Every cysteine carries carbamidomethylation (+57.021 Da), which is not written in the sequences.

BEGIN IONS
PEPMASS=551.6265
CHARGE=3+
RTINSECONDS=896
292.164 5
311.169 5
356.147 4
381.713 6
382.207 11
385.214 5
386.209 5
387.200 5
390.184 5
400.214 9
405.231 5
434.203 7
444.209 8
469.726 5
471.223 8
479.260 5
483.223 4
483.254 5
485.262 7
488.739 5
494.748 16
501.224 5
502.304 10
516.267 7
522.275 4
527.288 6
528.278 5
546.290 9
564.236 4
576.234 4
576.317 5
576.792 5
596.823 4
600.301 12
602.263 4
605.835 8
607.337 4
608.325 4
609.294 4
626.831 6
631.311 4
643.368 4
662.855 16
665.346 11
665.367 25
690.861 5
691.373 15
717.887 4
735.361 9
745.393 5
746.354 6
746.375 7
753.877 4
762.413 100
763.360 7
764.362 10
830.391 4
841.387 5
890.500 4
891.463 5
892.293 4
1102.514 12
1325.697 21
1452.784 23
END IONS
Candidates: {"AEKDGVYKPYVQQK": "99%"}
Modified residues: none
Molecular formula: C75H117N19O23
Calculated monoisotopic mass: 1651.8570 Da
Explained intensity: 48%
Cleavages seen: 10 of 13
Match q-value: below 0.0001
Protein: Putative metalloprotease (SAMN05444388_103210, A0A1M5KTU8)
Taxon: Flavobacterium johnsoniae
Peak identities: 502.30 is y4, 665.37 is y5, 762.41 is y6, 381.71 is y6²⁺, 890.50 is y7, 527.29 is y8²⁺, 662.86 is y11²⁺, 1452.78 is y12, 444.21 is b4, 501.22 is b5, 600.30 is b6, 763.36 is b7, 891.46 is b8, 753.88 is b13²⁺, 386.21 is y3-NH3, 745.39 is y6-NH3, 596.82 is y10-NH3²⁺, 717.89 is y12-H2O²⁺, 311.17 is b3-H2O, 483.22 is b5-H2O, 292.16 is int. YK

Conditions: Taxonomy: Flavobacterium johnsoniae. Sample details: medium: CYE medium. The digestion used trypsin. Spectra from timsTOF Pro.